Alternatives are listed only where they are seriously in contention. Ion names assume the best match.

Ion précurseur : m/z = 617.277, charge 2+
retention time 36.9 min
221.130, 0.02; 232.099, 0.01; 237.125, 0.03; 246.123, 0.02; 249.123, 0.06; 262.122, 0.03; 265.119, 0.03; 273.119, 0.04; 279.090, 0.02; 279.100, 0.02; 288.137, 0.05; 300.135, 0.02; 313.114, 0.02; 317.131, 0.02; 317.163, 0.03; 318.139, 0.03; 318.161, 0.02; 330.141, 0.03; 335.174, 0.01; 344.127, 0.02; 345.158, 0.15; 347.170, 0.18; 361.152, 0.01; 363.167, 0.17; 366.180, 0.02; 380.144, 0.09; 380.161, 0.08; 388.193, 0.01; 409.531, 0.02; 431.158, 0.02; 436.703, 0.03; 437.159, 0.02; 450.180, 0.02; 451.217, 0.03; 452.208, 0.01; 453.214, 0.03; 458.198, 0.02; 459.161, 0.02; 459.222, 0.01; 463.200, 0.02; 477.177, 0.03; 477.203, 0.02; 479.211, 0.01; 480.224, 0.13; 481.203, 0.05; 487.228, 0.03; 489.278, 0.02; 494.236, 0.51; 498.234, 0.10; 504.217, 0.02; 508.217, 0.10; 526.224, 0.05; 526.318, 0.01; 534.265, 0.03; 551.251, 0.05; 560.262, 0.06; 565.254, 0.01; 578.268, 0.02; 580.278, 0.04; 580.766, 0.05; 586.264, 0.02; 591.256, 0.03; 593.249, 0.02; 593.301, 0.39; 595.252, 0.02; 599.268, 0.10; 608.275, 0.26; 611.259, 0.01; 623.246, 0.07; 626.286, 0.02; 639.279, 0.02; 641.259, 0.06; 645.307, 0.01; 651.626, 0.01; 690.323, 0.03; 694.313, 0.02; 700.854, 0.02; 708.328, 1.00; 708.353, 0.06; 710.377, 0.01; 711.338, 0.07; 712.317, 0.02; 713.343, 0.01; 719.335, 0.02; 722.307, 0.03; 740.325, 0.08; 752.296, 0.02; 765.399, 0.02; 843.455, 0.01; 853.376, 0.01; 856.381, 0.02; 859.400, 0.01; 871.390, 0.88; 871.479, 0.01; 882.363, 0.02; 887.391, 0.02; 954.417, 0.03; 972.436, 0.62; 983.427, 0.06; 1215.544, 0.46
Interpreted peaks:
347.17  y3
494.24  y4
593.30  y5
708.33  y6
871.39  y7
972.44  y8
560.26  y9 2+
262.12  b3
363.17  b4
526.22  b5
641.26  b6
740.33  b7
887.39  b8
273.12  y2-NH3
330.14  y3-NH3
477.20  y4-NH3
690.32  y6-H2O
853.38  y7-H2O
954.42  y8-H2O
551.25  y9-H2O 2+
345.16  b4-H2O
508.22  b5-H2O
623.25  b6-H2O
722.31  b7-H2O
335.17  a4
498.23  a5
859.40  a8
608.28  p-H2O 2+
221.13  internal FT-CO
237.13  internal TY-CO
249.12  internal FT
265.12  internal TY
279.10  internal YD
380.14  internal TYD
479.21  internal TYDV
Interpretation: GGFTYDVFGDR (very strong, 99%)
Modifications: none; Molecular formula: C56H76N14O18; Explained intensity: 71%; Bond coverage: 7 of 10; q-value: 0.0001; Neutral mass: 1232.539 Da; Residues the ladder does not order: G9-R11

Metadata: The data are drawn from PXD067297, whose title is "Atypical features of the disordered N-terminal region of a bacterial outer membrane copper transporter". The sample originates from Caulobacter vibrioides NA1000. Sample details: strain: NA1000; medium: PYE. The digesting enzyme was trypsin. MS instrument: timsTOF Pro.